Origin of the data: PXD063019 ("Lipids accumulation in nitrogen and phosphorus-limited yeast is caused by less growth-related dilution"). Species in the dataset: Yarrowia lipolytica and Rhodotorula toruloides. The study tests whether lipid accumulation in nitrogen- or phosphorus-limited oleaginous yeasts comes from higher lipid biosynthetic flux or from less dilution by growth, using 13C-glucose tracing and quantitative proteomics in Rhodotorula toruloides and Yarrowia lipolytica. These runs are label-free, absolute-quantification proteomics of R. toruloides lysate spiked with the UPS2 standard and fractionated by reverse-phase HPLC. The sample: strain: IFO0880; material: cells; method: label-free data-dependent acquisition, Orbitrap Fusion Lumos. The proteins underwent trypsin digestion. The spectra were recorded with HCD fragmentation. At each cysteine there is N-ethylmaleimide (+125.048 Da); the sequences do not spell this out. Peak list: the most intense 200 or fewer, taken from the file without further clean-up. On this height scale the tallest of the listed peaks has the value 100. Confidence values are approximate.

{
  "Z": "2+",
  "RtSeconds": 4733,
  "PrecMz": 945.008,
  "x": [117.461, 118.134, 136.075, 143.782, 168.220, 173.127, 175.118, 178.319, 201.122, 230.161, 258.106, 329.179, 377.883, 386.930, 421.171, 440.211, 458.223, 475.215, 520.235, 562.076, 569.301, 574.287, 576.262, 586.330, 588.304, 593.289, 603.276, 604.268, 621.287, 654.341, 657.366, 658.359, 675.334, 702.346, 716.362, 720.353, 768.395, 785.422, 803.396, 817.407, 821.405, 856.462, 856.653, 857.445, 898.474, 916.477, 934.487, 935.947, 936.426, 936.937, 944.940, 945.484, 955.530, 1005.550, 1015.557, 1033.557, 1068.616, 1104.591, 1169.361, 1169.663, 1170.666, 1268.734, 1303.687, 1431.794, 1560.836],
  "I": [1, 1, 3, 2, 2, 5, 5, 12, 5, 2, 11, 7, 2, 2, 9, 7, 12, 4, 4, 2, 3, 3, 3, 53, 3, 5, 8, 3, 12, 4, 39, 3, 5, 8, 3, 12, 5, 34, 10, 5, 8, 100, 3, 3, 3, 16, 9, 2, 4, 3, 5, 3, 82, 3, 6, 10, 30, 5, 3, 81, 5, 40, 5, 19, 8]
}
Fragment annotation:
| m/z | ion |
|---|---|
| 856.462 | y9+ |
| 955.530 | y10+ |
| 1169.663 | y12+ |
| 586.330 | y6+ |
| 1268.734 | y13+ |
| 657.366 | y7+ |
| 785.422 | y8+ |
| 1068.616 | y11+ |
| 1431.794 | y14+ |
| 916.477 | b8-H2O+ |
| 458.223 | b4+ |
| 720.353 | b6+ |
| 621.287 | b5+ |
| 258.106 | internal QE |
| 1033.557 | b9+ |
| 803.396 | b7-H2O+ |
| 934.487 | b8+ |
| 421.171 | internal QEY |
| 1560.836 | y15+ |
| 603.276 | b5-H2O+ |
| 702.346 | b6-H2O+ |
| 821.405 | b7+ |
| 329.179 | b3+ |
| 440.211 | b4-H2O+ |
| 593.289 | a5+ |
| 1104.591 | b10+ |
| 201.122 | b2+ |
| 1170.666 | y12+ M+1 |
| 175.118 | y1+ |
| 768.395 | y8-NH3+ |
| 1303.687 | b12+ |
| 173.127 | a2+ |
| 569.301 | y6-NH3+ |
| 136.075 | immonium Y |
Possible identities:
1. SLQEYVTLVAQAPSGGLR - 99%
Theoretical neutral mass: 1888.0054 Da; Cleavages seen: 12 of 17; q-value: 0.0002; Order not shown by the fragments: S1-L2, P13-L17